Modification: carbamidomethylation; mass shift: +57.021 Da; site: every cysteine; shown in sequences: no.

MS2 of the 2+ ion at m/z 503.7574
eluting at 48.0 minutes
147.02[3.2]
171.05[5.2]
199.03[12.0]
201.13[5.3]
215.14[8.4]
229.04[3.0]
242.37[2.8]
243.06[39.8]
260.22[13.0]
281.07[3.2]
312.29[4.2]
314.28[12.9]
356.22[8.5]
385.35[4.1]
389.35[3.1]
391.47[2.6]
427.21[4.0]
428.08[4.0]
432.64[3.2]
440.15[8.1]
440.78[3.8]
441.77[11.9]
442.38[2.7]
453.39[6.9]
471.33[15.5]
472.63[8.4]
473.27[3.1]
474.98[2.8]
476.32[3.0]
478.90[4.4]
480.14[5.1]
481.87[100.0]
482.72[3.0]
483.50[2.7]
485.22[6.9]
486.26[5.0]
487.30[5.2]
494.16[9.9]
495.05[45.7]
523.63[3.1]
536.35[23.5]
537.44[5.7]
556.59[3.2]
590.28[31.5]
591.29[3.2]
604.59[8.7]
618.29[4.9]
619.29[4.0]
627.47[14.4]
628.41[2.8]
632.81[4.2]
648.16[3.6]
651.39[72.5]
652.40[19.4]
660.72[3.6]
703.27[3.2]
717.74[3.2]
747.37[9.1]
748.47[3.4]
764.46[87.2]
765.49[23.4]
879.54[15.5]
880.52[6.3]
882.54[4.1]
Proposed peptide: (+26)-TDIDFELK [80%]
Neutral mass: 1005.500 Da
Fragment assignments: 260.22 y_2 | 389.35 y_3 | 536.35 y_4 | 651.39 y_5 | 764.46 y_6 | 879.54 y_7 | 440.15 y_7 2+ | 243.06 b_2 | 356.22 b_3 | 471.33 b_4 | 618.29 b_5 | 747.37 b_6 | 215.14 a_2 | 590.28 a_5 | 495.05 p-H2O 2+ | 537.44 y_4 iso1 | 652.40 y_5 iso1 | 748.47 b_6 iso1 | 765.49 y_6 iso1 | 880.52 y_7 iso1

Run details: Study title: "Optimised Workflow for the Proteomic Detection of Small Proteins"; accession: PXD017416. The analysed material came from Bacillus subtilis subsp. subtilis str. 168. Sample conditions: strain: 168 trp+; material: cells (intracellular proteins); extract: Lys-C digest; method: LTQ Orbitrap Elite, CID. Fragmentation technique: CID. Fragments were measured at unit resolution, so match them within 0.5 m/z.